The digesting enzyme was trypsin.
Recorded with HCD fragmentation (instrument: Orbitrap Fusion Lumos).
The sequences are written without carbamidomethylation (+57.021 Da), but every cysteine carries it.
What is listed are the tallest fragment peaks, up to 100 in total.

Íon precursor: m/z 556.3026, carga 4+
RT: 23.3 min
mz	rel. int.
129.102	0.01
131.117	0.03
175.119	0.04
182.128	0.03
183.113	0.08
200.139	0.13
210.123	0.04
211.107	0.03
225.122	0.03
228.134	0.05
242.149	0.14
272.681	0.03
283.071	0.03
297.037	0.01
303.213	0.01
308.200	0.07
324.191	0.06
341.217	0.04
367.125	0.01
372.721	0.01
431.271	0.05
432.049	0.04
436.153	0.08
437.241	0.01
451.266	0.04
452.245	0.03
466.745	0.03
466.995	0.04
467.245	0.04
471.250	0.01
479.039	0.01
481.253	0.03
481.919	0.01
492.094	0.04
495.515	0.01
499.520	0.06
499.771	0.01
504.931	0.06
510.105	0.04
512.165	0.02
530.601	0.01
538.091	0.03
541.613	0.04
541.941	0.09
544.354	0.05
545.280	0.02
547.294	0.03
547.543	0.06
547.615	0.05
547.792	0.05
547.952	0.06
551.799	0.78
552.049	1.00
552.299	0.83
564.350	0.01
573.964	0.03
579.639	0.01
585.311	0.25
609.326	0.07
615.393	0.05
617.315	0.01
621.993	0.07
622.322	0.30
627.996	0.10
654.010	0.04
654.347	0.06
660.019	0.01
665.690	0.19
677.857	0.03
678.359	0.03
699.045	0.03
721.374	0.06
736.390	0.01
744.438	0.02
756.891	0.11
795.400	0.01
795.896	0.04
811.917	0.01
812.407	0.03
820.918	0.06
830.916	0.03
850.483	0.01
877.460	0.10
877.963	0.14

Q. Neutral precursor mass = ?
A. From (m/z − 1.00728) × 4 we get 2221.181 Da.

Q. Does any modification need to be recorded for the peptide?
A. No modification to report.

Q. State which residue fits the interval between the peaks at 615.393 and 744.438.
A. Subtraction gives 129.045, which matches the residue mass of glutamate (E) (129.043).

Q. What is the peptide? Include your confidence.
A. QVLQLQASHKESEEALQKR (firm, 99%)

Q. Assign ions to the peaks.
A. 175.119 -> y1, 303.213 -> y2, 431.271 -> y3, 544.354 -> y4, 272.681 -> y4++, 615.393 -> y5, 308.200 -> y5++, 744.438 -> y6, 372.721 -> y6++, 437.241 -> y7++, 545.280 -> y9++, 609.326 -> y10++, 677.857 -> y11++, 721.374 -> y12++, 481.253 -> y12+++, 756.891 -> y13++, 504.931 -> y13+++, 820.918 -> y14++, 547.615 -> y14+++, 877.460 -> y15++, 585.311 -> y15+++, 627.996 -> y16+++, 471.250 -> y16++++, 665.690 -> y17+++, 499.520 -> y17++++, 228.134 -> b2, 341.217 -> b3, 811.917 -> y14-H2O++, 812.407 -> y14-NH3++, 210.123 -> b2-H2O, 211.107 -> b2-NH3, 324.191 -> b3-NH3, 451.266 -> b4-H2O, 564.350 -> b5-H2O, 850.483 -> b8-H2O, 795.400 -> b14-H2O++, 795.896 -> b14-NH3++, 830.916 -> b15-H2O++, 200.139 -> a2, 551.799 -> precursor-H2O++++, 552.049 -> precursor-NH3++++, 242.149 -> internal LQ, 499.771 -> y17++++ isotope, 547.952 -> y14+++ isotope, 552.299 -> precursor-NH3++++ isotope, 678.359 -> y11++ isotope, 877.963 -> y15++ isotope